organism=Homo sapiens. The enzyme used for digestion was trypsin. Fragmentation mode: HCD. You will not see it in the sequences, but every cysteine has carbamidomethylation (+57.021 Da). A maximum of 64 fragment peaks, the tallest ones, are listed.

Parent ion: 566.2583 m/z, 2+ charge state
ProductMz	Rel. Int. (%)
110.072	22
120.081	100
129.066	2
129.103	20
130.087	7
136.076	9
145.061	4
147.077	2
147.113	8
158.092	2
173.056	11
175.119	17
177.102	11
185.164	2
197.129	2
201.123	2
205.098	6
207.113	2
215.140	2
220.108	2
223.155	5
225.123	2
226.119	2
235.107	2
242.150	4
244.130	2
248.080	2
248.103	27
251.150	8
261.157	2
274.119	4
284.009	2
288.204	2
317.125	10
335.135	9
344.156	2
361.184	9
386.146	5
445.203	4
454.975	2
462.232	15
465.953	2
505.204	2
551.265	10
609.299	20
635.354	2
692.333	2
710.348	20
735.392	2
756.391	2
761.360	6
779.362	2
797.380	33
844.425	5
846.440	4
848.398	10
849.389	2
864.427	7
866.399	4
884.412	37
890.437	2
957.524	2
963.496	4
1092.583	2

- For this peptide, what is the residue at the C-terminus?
  Arginine, written R.

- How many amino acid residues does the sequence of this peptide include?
  It contains 10 residues.

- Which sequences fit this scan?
  1. (carb)-GFSSTFTGER	0.99

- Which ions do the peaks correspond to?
  120.081 [immonium F]; 158.092 [y1-NH3]; 175.119 [y1]; 207.113 [FS-CO internal]; 220.108 [a2]; 235.107 [FS internal]; 248.103 [b2]; 317.125 [b3-H2O]; 335.135 [b3]; 344.156 [y3-NH3]; 361.184 [y3]; 445.203 [y4-NH3]; 462.232 [y4]; 505.204 [b5-H2O]; 609.299 [y5]; 692.333 [y6-H2O]; 710.348 [y6]; 779.362 [y7-H2O]; 797.380 [y7]; 866.399 [y8-H2O]; 884.412 [y8]

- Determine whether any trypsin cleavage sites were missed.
  No site was missed.

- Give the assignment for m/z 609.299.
  Ion: y5. m/z: 609.299. Corresponds to the last 5 residues (FTGER), charge 1+.

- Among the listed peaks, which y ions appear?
  y1, y3, y4, y5, y6, y7 and y8.